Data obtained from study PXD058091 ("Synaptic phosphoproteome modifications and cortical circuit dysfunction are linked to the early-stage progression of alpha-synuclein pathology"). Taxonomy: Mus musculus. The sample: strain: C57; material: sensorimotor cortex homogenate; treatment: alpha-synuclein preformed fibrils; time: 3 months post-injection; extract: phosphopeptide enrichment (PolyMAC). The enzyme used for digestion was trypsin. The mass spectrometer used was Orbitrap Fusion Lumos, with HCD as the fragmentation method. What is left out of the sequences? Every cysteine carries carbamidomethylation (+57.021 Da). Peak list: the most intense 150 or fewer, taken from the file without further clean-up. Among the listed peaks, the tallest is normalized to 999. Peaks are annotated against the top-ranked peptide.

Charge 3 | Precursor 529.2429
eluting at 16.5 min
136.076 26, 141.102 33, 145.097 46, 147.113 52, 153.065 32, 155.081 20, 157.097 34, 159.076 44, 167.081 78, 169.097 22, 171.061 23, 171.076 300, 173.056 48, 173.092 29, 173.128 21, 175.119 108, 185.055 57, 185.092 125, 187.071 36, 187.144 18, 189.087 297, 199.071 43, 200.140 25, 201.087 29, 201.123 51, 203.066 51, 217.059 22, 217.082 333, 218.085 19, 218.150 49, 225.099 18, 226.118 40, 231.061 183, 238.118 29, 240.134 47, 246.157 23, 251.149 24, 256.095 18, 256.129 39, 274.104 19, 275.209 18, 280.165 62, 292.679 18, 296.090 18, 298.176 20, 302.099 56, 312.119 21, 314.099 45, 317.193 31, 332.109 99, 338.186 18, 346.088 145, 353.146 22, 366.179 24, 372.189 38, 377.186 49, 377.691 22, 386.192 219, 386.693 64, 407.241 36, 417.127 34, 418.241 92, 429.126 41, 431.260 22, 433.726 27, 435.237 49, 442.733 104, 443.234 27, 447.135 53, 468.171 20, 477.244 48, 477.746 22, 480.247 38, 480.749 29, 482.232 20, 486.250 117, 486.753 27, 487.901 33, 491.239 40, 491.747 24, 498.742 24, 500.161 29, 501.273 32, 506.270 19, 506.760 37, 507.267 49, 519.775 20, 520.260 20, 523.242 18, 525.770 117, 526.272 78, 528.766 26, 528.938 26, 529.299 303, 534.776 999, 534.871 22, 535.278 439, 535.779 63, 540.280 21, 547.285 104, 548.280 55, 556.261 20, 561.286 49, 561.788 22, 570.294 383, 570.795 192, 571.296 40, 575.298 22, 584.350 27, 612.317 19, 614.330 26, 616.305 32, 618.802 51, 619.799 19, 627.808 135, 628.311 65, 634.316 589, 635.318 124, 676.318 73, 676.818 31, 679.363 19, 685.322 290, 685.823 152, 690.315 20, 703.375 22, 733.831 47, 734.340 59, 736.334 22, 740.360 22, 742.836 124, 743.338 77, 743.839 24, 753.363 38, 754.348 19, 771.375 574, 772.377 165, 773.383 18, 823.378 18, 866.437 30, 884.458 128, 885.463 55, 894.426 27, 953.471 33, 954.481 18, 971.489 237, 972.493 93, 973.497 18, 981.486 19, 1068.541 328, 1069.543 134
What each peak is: 141.102 int. AP-CO, 145.097 int. TA-CO, 155.081 int. TA-H2O, 157.097 int. PS-CO, 159.076 int. DA-CO, 167.081 int. PS-H2O, 169.097 int. AP, 173.092 int. TA, 173.128 int. SL-CO, 175.119 y1, 185.092 int. PS, 187.071 int. DA, 189.087 a2, 199.071 b2-H2O, 201.123 int. SL, 203.066 int. DD-CO, 217.082 b2, 218.085 b2 isotope, 225.099 int. HS, 231.061 int. DD, 238.118 int. APS-H2O, 246.157 y2, 251.149 int. LH, 256.129 int. APS, 280.165 int. PSL-H2O, 298.176 int. PSL, 302.099 int. DDA, 314.099 b3-H2O, 317.193 y3, 332.109 b3, 346.088 int. DDD, 377.186 y7-H2O++, 377.691 y7-H2O++ isotope, 386.192 y7++, 386.693 y7++ isotope, 417.127 int. DDDA, 418.241 y4, 429.126 b4-H2O, 433.726 y8-H2O++, 435.237 int. PSLH, 442.733 y8++, 443.234 y8++ isotope, 447.135 b4, 477.244 y9-H2O++, 477.746 y9-H2O++ isotope, 486.250 y9++, 486.753 y9++ isotope, 500.161 b5-H2O, 523.242 p-H2O+++, 525.770 y10-H2O++, 526.272 y10-H2O++ isotope, 534.776 y10++, 535.278 y10++ isotope, 535.779 y10++ 2nd isotope, 547.285 y5, 561.286 y11-H2O++, 561.788 y11-H2O++ isotope, 570.294 y11++, 570.795 y11++ isotope, 571.296 y11++ 2nd isotope, 616.305 y6-H2O, 618.802 y12-H2O++, 627.808 y12++, 628.311 y12++ isotope, 634.316 y6, 635.318 y6 isotope, 676.318 y13-H2O++, 676.818 y13-H2O++ isotope, 685.322 y13++, 685.823 y13++ isotope, 733.831 y14-H2O++, 734.340 y14-H2O++ isotope, 742.836 y14++, 743.338 y14++ isotope, 743.839 y14++ 2nd isotope, 753.363 y7-H2O, 754.348 y7-NH3, 771.375 y7, 772.377 y7 isotope, 773.383 y7 2nd isotope, 884.458 y8, 885.463 y8 isotope, 971.489 y9, 972.493 y9 isotope, 973.497 y9 2nd isotope, 1068.541 y10, 1069.543 y10 isotope
Peptide matches: {"TDDDAPSLHSETAAR": 0.99}
Modifications: none
Molecular formula: C63H100N20O28
Share of listed intensity explained: 80%
Cleavages seen: 14 of 14
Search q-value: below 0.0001
From protein: Metabotropic glutamate receptor 5 (Grm5, Q3UVX5)
Taxon: Mus musculus